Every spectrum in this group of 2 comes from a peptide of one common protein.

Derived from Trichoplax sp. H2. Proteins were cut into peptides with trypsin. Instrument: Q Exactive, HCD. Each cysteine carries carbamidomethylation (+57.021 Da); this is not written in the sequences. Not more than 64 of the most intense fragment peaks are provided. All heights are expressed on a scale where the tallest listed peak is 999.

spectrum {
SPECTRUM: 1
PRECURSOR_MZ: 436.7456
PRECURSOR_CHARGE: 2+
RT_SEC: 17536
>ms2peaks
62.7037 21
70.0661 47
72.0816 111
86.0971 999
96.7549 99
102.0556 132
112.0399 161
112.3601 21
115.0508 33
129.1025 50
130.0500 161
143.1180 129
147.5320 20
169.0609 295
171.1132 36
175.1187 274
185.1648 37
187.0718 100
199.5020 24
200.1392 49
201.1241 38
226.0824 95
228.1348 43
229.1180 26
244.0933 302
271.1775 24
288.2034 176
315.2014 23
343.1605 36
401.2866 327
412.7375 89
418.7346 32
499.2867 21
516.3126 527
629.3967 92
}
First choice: [Acetyl]-SGGLDILR - 99%
Matched peaks: 175.1187 = y1 +R; 288.2034 = y2 +L; 401.2866 = y3 +I; 516.3126 = y4 +D; 629.3967 = y5 +L; 315.2014 = y5^2+; 130.0500 = b1 +[Acetyl]-S; 187.0718 = b2 +G; 244.0933 = b3 +G; 271.1775 = y2-17; 499.2867 = y4-17; 169.0609 = b2-18; 226.0824 = b3-18; 102.0556 = a1; 115.0508 = internal GG; 143.1180 = internal GL-28; 171.1132 = internal GL; 201.1241 = internal LD-28; 228.1348 = internal GGL; 229.1180 = internal LD; 343.1605 = internal GGLD; 86.0971 = Imm-L/I

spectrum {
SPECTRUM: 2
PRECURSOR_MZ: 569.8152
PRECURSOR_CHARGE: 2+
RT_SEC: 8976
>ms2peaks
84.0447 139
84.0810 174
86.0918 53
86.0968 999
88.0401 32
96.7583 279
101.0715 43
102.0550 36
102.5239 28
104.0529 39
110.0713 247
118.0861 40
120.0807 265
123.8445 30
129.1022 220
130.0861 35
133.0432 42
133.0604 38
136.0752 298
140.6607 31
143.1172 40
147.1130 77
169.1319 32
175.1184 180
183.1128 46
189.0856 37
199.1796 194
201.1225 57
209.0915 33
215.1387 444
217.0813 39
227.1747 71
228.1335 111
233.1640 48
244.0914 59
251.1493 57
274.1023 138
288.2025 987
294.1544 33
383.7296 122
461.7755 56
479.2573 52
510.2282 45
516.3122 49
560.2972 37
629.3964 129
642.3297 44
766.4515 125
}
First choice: TDGVHIIDLR - 99%
Matched peaks: 175.1184 = y1 +R; 288.2025 = y2 +L; 516.3122 = y4 +ID; 629.3964 = y5 +I; 766.4515 = y6 +H; 383.7296 = y6^2+; 461.7755 = y8^2+ +GV; 217.0813 = b2 +TD; 274.1023 = b3 +G; 510.2282 = b5 +VH; 189.0856 = a2; 199.1796 = internal II-28; 227.1747 = internal II; 251.1493 = internal HI; 294.1544 = internal GVH; 479.2573 = internal HIID; 86.0968 = Imm-L/I; 88.0401 = Imm-D; 110.0713 = Imm-H

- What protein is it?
  Small ribosomal subunit protein uS2 (TRIADDRAFT_49917, B3RPX6, Trichoplax adhaerens).

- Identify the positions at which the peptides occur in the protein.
  SGGLDILR (2-9), TDGVHIIDLR (43-52).

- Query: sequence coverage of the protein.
  6% coverage, from 18 of 286 residues.